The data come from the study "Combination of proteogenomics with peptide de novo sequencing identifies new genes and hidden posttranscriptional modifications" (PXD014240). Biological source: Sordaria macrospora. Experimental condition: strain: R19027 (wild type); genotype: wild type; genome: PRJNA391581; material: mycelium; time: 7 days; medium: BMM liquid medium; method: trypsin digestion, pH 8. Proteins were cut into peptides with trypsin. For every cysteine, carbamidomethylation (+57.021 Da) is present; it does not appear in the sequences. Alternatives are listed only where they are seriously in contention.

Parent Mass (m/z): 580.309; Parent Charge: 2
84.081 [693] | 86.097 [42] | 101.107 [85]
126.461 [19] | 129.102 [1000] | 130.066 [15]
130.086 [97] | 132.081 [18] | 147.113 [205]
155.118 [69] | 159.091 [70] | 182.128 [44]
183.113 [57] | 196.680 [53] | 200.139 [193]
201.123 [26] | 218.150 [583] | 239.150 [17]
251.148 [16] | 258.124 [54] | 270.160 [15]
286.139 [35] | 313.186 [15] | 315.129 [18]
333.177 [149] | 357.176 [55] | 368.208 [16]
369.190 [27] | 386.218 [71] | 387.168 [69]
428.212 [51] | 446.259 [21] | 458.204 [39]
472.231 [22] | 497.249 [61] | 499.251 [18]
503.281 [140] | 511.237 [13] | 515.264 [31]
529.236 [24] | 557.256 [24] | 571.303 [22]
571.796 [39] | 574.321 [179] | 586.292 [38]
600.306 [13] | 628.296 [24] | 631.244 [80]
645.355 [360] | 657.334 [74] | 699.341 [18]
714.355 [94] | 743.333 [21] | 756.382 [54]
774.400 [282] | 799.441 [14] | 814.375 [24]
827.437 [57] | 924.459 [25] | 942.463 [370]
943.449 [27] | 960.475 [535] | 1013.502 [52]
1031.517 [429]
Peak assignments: 147.113: y1+, 218.150: y2+, 333.177: y3+, 446.259: y4+, 503.281: y5+, 574.321: y6+, 645.355: y7+, 774.400: y8+, 960.475: y9+, 1031.517: y10+, 200.139: b2+, 386.218: b3+, 515.264: b4+, 586.292: b5+, 657.334: b6+, 714.355: b7+, 827.437: b8+, 942.463: b9+, 1013.502: b10+, 129.102: y1-H2O+, 130.086: y1-NH3+, 201.123: y2-NH3+, 756.382: y8-H2O+, 943.449: y9-NH3+, 472.231: y9-NH3++, 182.128: b2-H2O+, 183.113: b2-NH3+, 368.208: b3-H2O+, 369.190: b3-NH3+, 497.249: b4-H2O+, 924.459: b9-H2O+, 101.107: a1+, 799.441: a8+, 571.303: precursor-H2O++, 571.796: precursor-NH3++, 258.124: int AW, 286.139: int GID, 313.186: int AAGI, 357.176: int AGID, 387.168: int AWE, 458.204: int AWEA, 84.081: imm. K-NH3, 86.097: imm. L/I, 159.091: imm. W
Possible peptides:
#1 KAWEAAGIDAK (99%)
PTMs: none; Molecular formula: C52H82N14O16; Bond coverage: 10 of 10; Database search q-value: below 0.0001; Neutral mass: 1158.603 Da; Order taken from the database: none